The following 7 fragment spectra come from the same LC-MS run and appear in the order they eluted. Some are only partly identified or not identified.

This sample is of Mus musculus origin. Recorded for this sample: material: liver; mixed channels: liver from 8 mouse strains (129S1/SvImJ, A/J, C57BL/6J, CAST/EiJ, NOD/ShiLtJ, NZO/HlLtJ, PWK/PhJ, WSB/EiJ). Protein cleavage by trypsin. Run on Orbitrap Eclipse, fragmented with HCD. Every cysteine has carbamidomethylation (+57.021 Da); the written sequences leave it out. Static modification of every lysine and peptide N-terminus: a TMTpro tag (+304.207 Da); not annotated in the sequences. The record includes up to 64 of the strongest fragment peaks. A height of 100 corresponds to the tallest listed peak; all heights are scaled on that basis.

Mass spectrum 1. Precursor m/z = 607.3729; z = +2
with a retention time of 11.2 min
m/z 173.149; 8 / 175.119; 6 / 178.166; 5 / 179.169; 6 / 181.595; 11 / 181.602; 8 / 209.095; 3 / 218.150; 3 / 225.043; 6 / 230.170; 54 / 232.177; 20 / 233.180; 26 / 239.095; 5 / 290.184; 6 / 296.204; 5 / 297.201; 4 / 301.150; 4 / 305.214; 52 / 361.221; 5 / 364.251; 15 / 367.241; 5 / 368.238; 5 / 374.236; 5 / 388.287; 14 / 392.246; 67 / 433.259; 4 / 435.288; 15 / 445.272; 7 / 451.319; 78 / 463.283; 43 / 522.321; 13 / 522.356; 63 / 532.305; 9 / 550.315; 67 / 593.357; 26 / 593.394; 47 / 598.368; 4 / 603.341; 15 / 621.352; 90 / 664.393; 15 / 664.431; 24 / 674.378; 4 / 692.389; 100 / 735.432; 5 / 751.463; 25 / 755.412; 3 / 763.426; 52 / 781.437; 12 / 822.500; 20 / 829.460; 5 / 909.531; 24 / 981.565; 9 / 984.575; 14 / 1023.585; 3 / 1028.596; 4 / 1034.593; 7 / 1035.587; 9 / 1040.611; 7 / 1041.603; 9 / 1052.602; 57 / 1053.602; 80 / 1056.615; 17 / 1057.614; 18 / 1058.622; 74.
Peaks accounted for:
y1 451.319
y2 522.356
y3 593.394
y4 664.431
y5 751.463
y6 822.500
b1 392.246
b2 463.283
b3 550.315
b4 621.352
b5 692.389
b6 763.426
b2-H2O 445.272
b3-H2O 532.305
b4-H2O 603.341
b5-H2O 674.378
a1 364.251
a2 435.288
a3 522.321
a4 593.357
a5 664.393
a6 735.432
precursor-H2O^2+ 598.368
int. ASAA 301.150
cleaved tag 305.214
Candidate peptides:
* SASAAAK [0.99]
Matched intensity: 60%
Bonds covered: 6 of 6
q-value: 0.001

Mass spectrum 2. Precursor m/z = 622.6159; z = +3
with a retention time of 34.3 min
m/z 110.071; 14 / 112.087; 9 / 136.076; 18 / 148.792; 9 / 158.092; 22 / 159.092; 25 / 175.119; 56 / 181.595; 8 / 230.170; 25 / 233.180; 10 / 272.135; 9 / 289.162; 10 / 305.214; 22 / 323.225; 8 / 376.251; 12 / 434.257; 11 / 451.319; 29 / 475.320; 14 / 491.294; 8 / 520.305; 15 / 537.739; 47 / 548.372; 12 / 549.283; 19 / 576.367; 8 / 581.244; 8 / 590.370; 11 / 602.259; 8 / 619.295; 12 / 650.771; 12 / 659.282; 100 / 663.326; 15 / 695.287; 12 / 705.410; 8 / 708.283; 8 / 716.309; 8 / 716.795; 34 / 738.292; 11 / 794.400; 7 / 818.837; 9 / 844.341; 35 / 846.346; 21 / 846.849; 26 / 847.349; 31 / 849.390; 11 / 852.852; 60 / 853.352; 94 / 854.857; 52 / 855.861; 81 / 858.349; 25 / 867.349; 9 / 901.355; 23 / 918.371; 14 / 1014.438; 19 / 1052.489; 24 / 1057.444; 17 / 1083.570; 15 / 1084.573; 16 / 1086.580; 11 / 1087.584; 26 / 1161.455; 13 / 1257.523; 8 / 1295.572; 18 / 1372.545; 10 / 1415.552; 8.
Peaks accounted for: no ion series assigned
Candidate peptides: no confident match

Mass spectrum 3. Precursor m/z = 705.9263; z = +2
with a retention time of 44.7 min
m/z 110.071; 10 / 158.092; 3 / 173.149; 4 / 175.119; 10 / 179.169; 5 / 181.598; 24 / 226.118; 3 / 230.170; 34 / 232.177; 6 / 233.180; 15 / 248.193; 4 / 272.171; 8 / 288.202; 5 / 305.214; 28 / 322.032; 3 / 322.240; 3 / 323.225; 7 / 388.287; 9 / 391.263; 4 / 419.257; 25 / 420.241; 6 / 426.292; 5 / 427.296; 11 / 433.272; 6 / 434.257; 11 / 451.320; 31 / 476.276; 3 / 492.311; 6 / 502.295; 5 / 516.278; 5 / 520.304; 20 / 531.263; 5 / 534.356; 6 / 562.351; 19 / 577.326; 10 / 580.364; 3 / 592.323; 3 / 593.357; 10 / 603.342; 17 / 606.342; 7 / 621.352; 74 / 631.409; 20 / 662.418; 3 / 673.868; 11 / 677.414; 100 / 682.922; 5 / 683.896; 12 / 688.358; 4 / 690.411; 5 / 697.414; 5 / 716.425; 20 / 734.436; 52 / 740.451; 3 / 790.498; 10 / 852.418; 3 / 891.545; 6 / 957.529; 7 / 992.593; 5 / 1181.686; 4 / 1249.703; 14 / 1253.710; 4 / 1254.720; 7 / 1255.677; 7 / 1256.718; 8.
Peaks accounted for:
y1 451.320
y2 580.364
y3 677.414
y4 790.498
y5 891.545
y6 992.593
b1 419.257
b2 520.304
b3 621.352
b4 734.436
y2-H2O 562.351
b2-H2O 502.295
b3-H2O 603.342
b4-H2O 716.425
a1 391.263
a2 492.311
a3 593.357
precursor-NH3^2+ 697.414
cleaved tag 305.214
Candidate peptides:
* NTTIPT(fo)K [0.90]
Matched intensity: 56%
Bonds covered: 6 of 6
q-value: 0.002

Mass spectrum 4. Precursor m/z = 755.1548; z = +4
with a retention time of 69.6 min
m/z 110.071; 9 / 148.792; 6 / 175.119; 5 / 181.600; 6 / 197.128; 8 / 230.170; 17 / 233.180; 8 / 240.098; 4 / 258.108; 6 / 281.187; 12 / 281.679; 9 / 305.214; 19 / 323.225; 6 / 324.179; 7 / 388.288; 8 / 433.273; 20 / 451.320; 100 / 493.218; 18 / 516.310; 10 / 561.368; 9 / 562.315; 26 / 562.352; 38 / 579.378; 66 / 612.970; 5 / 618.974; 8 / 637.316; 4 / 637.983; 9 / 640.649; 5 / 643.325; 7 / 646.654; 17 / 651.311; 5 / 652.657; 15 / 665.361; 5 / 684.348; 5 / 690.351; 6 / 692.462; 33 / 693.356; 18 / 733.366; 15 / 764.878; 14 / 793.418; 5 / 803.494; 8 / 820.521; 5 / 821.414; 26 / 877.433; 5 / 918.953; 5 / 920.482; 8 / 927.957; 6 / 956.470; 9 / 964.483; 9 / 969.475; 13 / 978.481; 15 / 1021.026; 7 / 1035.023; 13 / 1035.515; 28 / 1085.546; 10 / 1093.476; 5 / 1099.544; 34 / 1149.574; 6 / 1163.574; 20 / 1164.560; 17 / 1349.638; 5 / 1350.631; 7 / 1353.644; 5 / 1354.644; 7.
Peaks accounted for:
y1 451.320
y2 579.378
y3 692.462
y4 820.521
b1 433.273
b2 562.315
b3 693.356
b4 821.414
b5 920.482
b6 1035.515
b7 1164.560
b8^2+ 651.311
b10^2+ 764.878
b12^2+ 877.433
b13^2+ 927.957
b13^3+ 618.974
b14^2+ 978.481
b14^3+ 652.657
b15^2+ 1035.023
b15^3+ 690.351
b16^2+ 1099.544
b16^3+ 733.366
b17^2+ 1163.574
y2-H2O 561.368
y2-NH3 562.352
y2-NH3^2+ 281.679
y4-NH3 803.494
b9-H2O 1354.644
b13-H2O^2+ 918.953
b14-H2O^2+ 969.475
a3 665.361
a4 793.418
int. EQ-H2O 240.098
int. EQ 258.108
immonium H 110.071
cleaved tag 305.214
Candidate peptides:
* QT(fo)MQVDEHARPQTTLEQLQK [0.90]
Matched intensity: 74%
Bonds covered: 17 of 19
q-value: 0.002
From protein: 3-ketoacyl-CoA thiolase, mitochondrial (Acaa2, Q8BWT1)

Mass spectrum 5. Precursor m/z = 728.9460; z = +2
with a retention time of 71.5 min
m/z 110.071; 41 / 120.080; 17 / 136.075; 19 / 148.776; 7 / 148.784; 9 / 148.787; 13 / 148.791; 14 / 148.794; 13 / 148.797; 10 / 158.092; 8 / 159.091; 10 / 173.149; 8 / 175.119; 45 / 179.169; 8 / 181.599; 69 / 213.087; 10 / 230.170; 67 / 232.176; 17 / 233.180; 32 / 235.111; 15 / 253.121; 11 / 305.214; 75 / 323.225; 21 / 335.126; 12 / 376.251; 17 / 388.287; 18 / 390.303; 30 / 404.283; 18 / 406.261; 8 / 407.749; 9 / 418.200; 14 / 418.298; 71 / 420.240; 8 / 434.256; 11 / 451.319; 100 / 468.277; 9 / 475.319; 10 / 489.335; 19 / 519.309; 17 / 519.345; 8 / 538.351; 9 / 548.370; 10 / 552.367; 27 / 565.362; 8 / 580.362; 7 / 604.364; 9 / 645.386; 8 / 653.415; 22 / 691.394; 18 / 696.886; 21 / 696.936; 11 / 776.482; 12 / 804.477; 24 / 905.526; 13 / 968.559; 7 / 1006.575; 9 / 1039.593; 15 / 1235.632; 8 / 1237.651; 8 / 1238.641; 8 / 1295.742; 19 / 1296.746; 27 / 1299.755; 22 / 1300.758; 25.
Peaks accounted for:
y1 451.319
y2 552.367
y3 653.415
y6 968.559
y7 1039.593
b1 418.298
b2 489.335
b3 604.364
b4 691.394
b5 804.477
b6 905.526
b7 1006.575
a1 390.303
a5 776.482
cleaved tag 305.214
Candidate peptides:
* LAS(fo)SLTTK [0.85]
* LASS(fo)LTTK [0.05]
Matched intensity: 36%
Bonds covered: 7 of 7
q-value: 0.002
From protein: Cytochrome b-c1 complex subunit 2, mitochondrial (Uqcrc2, Q9DB77)

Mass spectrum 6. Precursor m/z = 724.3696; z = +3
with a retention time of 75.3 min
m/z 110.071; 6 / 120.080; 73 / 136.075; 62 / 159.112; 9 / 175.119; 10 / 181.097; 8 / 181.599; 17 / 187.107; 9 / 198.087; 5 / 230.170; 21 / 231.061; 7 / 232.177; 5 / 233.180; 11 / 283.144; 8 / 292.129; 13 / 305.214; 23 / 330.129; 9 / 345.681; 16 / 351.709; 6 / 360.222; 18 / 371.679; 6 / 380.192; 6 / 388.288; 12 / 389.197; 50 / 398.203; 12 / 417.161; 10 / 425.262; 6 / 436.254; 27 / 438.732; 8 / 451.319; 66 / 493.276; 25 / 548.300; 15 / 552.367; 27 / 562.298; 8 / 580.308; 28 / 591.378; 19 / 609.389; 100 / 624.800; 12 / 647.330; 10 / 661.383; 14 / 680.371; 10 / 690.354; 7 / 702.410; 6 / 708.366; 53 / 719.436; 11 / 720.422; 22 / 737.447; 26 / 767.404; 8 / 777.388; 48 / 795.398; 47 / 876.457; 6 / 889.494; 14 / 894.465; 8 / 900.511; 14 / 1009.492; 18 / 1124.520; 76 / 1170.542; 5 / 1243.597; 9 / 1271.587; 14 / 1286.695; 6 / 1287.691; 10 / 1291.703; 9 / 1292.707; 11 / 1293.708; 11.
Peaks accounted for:
y1 451.319
y2 552.367
y3 609.389
y4 737.447
y5 900.511
b1 436.254
b2 493.276
b3 580.308
b4 708.366
b5 795.398
b6 894.465
b7 1009.492
b8 1124.520
b9 1271.587
y3-H2O 591.378
y4-H2O 719.436
y4-NH3 720.422
y4-H2O^2+ 360.222
b3-H2O 562.298
b4-H2O 690.354
b5-H2O 777.388
b6-H2O 876.457
a4 680.371
a5 767.404
a9 1243.597
int. SV-CO 159.112
int. SV 187.107
int. DD 231.061
int. YQ 292.129
int. VDD 330.129
int. SVDD 417.161
immonium F 120.080
immonium Y 136.075
cleaved tag 305.214
Candidate peptides:
* MGSQSVDDFYQGTK [0.99]
Matched intensity: 73%
Bonds covered: 13 of 13
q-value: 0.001
From protein: Dihydropyrimidinase (Dpys, Q9EQF5)

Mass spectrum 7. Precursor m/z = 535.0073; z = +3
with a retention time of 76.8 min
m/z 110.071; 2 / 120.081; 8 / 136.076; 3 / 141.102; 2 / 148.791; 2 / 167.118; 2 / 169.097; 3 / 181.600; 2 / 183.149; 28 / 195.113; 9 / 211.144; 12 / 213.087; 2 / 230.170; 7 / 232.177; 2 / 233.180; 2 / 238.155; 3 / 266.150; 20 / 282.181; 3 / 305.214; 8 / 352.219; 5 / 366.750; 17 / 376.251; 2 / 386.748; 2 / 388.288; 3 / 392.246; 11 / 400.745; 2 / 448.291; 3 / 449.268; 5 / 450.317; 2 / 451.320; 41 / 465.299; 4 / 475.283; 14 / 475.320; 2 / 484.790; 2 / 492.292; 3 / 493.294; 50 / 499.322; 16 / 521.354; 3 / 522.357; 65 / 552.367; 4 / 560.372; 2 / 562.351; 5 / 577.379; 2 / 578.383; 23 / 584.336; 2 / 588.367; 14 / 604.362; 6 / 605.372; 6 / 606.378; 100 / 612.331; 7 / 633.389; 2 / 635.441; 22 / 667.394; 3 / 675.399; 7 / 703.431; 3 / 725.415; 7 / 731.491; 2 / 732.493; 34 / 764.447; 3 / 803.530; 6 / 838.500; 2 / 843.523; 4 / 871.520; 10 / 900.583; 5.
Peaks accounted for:
y1 451.320
y2 522.357
y3 635.441
y4 732.493
y4^2+ 366.750
y5 803.530
y6 900.583
y7^2+ 499.322
b1 392.246
b2 493.294
b3 606.378
b4 703.431
b6 871.520
b2-H2O 475.283
b3-H2O 588.367
a2 465.299
a3 578.383
a6 843.523
int. PA-CO 141.102
int. PP-CO 167.118
int. PA 169.097
int. IP-CO 183.149
int. PP 195.113
int. IP 211.144
int. PPA 266.150
int. APL 282.181
cleaved tag 305.214
Candidate peptides:
* STIPPAPLAK [0.99]
Matched intensity: 81%
Bonds covered: 9 of 9
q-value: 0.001
From protein: Hydroxymethylglutaryl-CoA synthase, mitochondrial (Hmgcs2, P54869)